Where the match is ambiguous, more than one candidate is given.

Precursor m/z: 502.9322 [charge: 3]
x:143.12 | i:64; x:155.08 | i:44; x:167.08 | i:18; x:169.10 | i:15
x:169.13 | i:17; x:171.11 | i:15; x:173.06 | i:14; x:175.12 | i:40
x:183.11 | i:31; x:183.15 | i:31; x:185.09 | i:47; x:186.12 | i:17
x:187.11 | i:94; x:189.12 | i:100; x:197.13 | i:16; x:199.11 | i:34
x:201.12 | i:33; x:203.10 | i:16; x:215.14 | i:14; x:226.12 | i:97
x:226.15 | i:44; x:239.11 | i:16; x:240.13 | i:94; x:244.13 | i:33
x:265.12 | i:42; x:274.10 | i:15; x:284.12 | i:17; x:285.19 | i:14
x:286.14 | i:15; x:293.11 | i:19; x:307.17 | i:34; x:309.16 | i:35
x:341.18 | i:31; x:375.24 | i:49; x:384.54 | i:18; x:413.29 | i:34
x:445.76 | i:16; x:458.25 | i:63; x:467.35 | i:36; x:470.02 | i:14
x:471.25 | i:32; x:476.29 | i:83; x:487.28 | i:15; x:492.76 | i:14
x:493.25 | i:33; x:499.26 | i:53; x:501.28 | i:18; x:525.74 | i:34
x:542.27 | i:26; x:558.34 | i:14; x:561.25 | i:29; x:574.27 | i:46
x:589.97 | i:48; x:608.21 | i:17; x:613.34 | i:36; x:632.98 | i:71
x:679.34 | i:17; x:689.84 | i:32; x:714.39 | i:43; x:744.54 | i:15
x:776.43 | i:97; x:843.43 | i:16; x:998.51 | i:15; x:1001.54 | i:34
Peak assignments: 189.12 -> y(2) +GL, 186.12 -> b(2) +KG, 285.19 -> b(3) +V, 413.29 -> b(4) +K, 776.43 -> b(7) +YEA, 1001.54 -> b(9) +PQ, 501.28 -> b(9)^2+, 171.11 -> y(2)-18, 286.14 -> y(3)-18, 169.10 -> b(2)-17, 558.34 -> b(5)-18, 492.76 -> b(9)-17^2+, 679.34 -> b(13)-18^2+
Suggested sequence: KGVKYEAPQTTDGL
Confidence: 99%
Modified residues: none
Molecular formula: C66H107N17O23
Calculated monoisotopic mass: 1505.7726 Da
Matched intensity: 18%
Bonds covered: 6 of 13
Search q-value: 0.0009
Source protein: Target of Myb1 membrane trafficking protein (Tom1, O88746)
Species: Mus musculus

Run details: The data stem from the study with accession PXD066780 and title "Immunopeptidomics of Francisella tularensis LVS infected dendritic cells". Protease treatment was omitted before the peptides were measured. MS used: Q Exactive.